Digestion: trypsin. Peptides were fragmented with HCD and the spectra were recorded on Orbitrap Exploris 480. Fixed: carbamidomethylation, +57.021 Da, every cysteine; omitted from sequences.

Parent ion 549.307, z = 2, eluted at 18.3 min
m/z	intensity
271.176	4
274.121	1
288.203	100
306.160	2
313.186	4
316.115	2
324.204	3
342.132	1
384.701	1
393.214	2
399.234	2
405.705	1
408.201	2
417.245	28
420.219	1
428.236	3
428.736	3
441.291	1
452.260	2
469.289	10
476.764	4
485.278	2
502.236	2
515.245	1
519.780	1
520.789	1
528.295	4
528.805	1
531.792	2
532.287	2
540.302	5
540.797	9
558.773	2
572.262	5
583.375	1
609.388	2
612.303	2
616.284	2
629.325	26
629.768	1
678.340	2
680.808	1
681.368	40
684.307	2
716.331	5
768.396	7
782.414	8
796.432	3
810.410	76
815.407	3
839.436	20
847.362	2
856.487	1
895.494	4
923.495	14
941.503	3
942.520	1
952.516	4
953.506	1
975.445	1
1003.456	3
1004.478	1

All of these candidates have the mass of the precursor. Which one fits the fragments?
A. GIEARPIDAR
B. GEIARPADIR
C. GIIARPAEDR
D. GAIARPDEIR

Final answer: D, GAIARPDEIR.

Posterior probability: 0.99
Ion assignments: 288.20 y2 | 810.41 b8 | 681.37 b7 | 417.25 y3 | 629.33 y5 | 839.44 y7-NH3 | 923.50 b9 | 469.29 b5 | 540.80 parent-NH3++ | 782.41 a8 | 768.40 y6-NH3 | 540.30 parent-H2O++ | 895.49 a9 | 271.18 y2-NH3 | 952.52 y8-NH3 | 313.19 b4 | 476.76 y8-NH3++ | 428.74 y7++ | 306.16 y5-H2O++ | 399.23 y3-H2O | 612.30 y5-NH3 | 452.26 b5-NH3 | 393.21 y6++ | 485.28 y8++ | 342.13 int(PDE) | 384.70 y6-NH3++ | 520.79 y9++ | 441.29 a5 | 420.22 y7-NH3++ | 515.25 y4-NH3 | 405.71 b8++